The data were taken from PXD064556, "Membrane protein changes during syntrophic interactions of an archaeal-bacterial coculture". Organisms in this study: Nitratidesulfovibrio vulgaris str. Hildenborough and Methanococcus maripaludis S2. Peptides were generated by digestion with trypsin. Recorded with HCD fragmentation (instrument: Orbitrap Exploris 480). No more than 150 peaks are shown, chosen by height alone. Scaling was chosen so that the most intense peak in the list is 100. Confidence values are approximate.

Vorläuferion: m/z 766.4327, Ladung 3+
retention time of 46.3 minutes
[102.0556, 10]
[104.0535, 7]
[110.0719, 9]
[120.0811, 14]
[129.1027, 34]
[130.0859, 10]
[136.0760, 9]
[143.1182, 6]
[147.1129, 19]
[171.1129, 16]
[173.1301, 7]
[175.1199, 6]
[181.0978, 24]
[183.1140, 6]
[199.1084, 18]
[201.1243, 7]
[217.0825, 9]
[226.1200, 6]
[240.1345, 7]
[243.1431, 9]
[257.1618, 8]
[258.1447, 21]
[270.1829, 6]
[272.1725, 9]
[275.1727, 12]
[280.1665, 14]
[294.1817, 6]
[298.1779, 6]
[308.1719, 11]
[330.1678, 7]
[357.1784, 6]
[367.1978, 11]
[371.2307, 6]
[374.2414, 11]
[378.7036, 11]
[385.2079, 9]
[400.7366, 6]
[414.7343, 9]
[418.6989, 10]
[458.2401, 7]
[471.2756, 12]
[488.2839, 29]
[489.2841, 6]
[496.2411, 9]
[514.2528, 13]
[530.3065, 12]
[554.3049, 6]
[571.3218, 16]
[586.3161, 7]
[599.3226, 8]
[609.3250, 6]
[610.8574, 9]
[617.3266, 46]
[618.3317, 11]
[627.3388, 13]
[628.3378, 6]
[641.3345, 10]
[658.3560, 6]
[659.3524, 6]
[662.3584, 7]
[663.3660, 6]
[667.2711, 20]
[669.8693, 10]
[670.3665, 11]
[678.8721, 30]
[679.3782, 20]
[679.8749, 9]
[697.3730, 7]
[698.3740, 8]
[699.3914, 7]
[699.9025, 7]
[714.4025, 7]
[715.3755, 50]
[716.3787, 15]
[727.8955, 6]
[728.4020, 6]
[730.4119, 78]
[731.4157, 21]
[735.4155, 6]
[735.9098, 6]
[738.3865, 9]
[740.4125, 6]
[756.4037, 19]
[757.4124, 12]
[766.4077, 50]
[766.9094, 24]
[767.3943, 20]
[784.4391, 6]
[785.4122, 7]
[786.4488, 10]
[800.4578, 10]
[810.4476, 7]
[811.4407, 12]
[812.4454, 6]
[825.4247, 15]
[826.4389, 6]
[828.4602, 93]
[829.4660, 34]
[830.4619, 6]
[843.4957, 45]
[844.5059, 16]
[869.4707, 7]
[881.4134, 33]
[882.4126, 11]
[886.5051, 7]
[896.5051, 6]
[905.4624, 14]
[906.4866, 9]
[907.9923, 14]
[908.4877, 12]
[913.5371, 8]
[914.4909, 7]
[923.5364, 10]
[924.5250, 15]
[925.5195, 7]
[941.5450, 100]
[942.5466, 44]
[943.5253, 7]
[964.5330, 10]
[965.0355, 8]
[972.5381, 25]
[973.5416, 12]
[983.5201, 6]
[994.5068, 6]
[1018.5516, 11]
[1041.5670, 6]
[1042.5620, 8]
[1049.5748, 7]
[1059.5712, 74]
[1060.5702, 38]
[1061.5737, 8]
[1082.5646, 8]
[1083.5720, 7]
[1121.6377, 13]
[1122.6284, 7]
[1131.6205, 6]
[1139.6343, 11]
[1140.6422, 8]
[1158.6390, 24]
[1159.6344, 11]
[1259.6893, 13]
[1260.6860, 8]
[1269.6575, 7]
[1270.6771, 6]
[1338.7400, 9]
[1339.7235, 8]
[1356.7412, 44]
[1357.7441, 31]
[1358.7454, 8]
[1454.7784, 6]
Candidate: NKTNISGILPTVSEILENVQK
Conf.: 0.99
Mods: none; Chemical formula: C100H173N27O34; Precursor mass error: +5.4 ppm; Matched intensity: 68%; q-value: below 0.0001; Source protein: Histidinol dehydrogenase (hisD, P60862); Taxon: Methanococcus maripaludis; Measured neutral mass: 2296.276 Da
Peak identities: 102.0556 E immonium | 129.1027 y1-H2O | 130.0859 y1-NH3 | 143.1182 int GI-CO | 147.1129 y1 | 171.1129 int GI | 173.1301 int IS-CO | 181.0978 int PT-H2O | 183.1140 int IS-H2O | 199.1084 int PT | 201.1243 int IS | 217.0825 int SE | 226.1200 b2-NH3 | 243.1431 b2 | 257.1618 y2-H2O | 258.1447 y2-NH3 | 275.1727 y2 | 280.1665 int PTV-H2O | 298.1779 int PTV | 330.1678 int SEI | 357.1784 int LEN | 371.2307 int ISGI | 374.2414 y3 | 385.2079 int PTVS | 414.7343 b8^2+ | 458.2401 b4 | 471.2756 b9^2+ | 488.2839 y4 | 489.2841 y4 13C | 514.2528 int PTVSE | 571.3218 b5 | 599.3226 y5-H2O | 610.8574 b12-H2O^2+ | 617.3266 y5 | 618.3317 y5 13C | 627.3388 int PTVSEI | 628.3378 int PTVSEI 13C | 658.3560 b6 | 669.8693 y12-H2O^2+ | 670.3665 y12-NH3^2+ | 678.8721 y12^2+ | 679.3782 y12^2+ 13C | 679.8749 y12^2+ 13C2 | 715.3755 b7 | 716.3787 b7 13C | 727.8955 b14^2+ | 728.4020 b14^2+ 13C | 730.4119 y6 | 731.4157 y6 13C | 735.4155 y13^2+ | 784.4391 b15^2+ | 810.4476 b8-H2O | 811.4407 b8-NH3 | 812.4454 b8-NH3 13C | 828.4602 b8 | 829.4660 b8 13C | 830.4619 b8 13C2 | 843.4957 y7 | 844.5059 y7 13C | 896.5051 b17-H2O^2+ | 923.5364 b9-H2O | 924.5250 b9-NH3 | 941.5450 b9 | 942.5466 b9 13C | 972.5381 y8 | 973.5416 y8 13C | 1041.5670 y9-H2O | 1059.5712 y9 | 1060.5702 y9 13C | 1061.5737 y9 13C2 | 1121.6377 b11-H2O | 1158.6390 y10 | 1159.6344 y10 13C | 1259.6893 y11 | 1260.6860 y11 13C | 1338.7400 y12-H2O | 1339.7235 y12-NH3 | 1356.7412 y12 | 1357.7441 y12 13C | 1358.7454 y12 13C2 | 1454.7784 b14